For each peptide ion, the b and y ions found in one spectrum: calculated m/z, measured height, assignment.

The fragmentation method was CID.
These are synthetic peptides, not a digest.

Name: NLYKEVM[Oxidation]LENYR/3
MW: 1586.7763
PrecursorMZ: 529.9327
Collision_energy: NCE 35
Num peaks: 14
228.13 7 b(2)
347.68 1 y(5)^2
391.20 2 b(3)
421.20 3 y(6)^2
447.72 5 b(7)^2
452.23 3 y(3)
504.27 4 b(8)^2
568.79 1 b(9)^2
581.27 4 y(4)
599.30 7 y(9)^2
680.83 100 y(10)^2
694.35 7 y(5)
737.37 1 y(11)^2
747.40 1 b(6)

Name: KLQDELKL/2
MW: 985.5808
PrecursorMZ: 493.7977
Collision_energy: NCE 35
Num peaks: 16
242.19 13 b(2)
243.14 5 b(4)^2
260.20 11 y(2)
364.20 1 b(6)^2
370.24 8 b(3)
373.28 23 y(3)
428.25 33 b(7)^2
429.75 1 y(7)^2
485.27 100 b(4)
502.32 9 y(4)
614.31 22 b(5)
617.35 6 y(5)
727.40 65 b(6)
745.41 13 y(6)
855.49 14 b(7)
858.49 18 y(7)

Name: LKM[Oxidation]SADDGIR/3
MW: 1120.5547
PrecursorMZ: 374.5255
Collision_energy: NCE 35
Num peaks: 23
173.12 2 y(3)^2
175.12 17 y(1)
230.63 21 y(4)^2
238.63 4 b(4)^2
242.19 16 b(2)
274.15 54 b(5)^2
288.20 41 y(2)
323.66 4 y(6)^2
331.66 100 b(6)^2
345.22 99 y(3)
367.18 2 y(7)^2
389.22 52 b(3)
417.69 5 b(8)^2
440.70 33 y(8)^2
460.25 95 y(4)
474.23 1 b(9)^2
476.25 7 b(4)
504.74 72 y(9)^2
547.29 22 b(5)
575.28 96 y(5)
646.32 4 y(6)
662.32 11 b(6)
834.37 1 b(8)

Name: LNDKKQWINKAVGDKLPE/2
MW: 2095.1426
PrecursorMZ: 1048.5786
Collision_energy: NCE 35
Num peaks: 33
358.20 1 y(3)
471.26 2 b(4)
486.29 4 y(4)
599.35 4 b(5)
658.34 3 y(6)
719.91 3 b(12)^2
727.41 4 b(6)
757.41 3 y(7)
805.94 9 b(14)^2
813.45 4 y(14)^2
828.45 4 y(8)
869.98 14 b(15)^2
877.50 22 y(15)^2
913.49 5 b(7)
926.53 100 b(16)^2
935.02 4 y(16)^2
956.54 5 y(9)
975.05 14 b(17)^2
992.04 2 y(17)^2
1026.57 6 b(8)
1070.58 4 y(10)
1140.62 5 b(9)
1183.67 4 y(11)
1268.71 7 b(10)
1339.75 4 b(11)
1369.75 5 y(12)
1438.82 11 b(12)
1495.84 1 b(13)
1497.81 3 y(13)
1610.86 11 b(14)
1625.90 3 y(14)
1738.96 2 b(15)
1852.04 2 b(16)

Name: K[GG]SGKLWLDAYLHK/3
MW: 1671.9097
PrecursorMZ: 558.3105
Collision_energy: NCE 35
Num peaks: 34
199.13 2 y(3)^2
258.15 1 b(4)^2
284.17 11 y(2)
314.69 4 b(5)^2
316.18 10 y(5)^2
330.18 12 b(2)
373.70 10 y(6)^2
387.20 5 b(3)
397.26 13 y(3)
407.73 44 b(6)^2
430.24 15 y(7)^2
464.27 80 b(7)^2
515.29 42 b(4)
521.79 38 b(8)^2
523.28 20 y(8)^2
579.82 6 y(9)^2
628.38 28 b(5)
631.36 42 y(5)
638.84 21 b(10)^2
643.87 7 y(10)^2
672.38 38 y(11)^2
695.38 21 b(11)^2
715.89 52 y(12)^2
746.38 100 y(6)
763.91 45 b(12)^2
814.46 26 b(6)
859.47 38 y(7)
927.54 7 b(7)
1042.57 4 b(8)
1045.55 6 y(8)
1113.61 2 b(9)
1158.63 2 y(9)
1276.67 1 b(10)
1389.75 3 b(11)

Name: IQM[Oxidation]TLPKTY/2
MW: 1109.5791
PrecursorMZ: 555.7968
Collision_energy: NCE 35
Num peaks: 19
182.08 6 y(1)
242.15 25 b(2)
283.13 12 y(2)
389.19 8 b(3)
411.22 5 y(3)
414.74 2 b(7)^2
435.23 3 y(7)^2
465.26 26 b(8)^2
490.23 23 b(4)
499.25 16 y(8)^2
508.28 100 y(4)
603.32 51 b(5)
621.36 9 y(5)
700.37 3 b(6)
722.41 20 y(6)
828.46 9 b(7)
869.44 59 y(7)
929.51 13 b(8)
997.50 2 y(8)

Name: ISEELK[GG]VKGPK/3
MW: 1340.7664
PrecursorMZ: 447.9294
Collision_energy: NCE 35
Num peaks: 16
201.12 8 b(2)
244.17 1 y(2)
301.19 2 y(3)
330.17 2 b(3)
385.75 3 y(6)^2
429.28 24 y(4)
442.29 24 y(7)^2
459.21 2 b(4)
506.81 7 y(8)^2
521.30 2 b(8)^2
528.35 1 y(5)
549.81 2 b(9)^2
571.33 83 y(9)^2
572.29 8 b(5)
598.34 5 b(10)^2
614.85 100 y(10)^2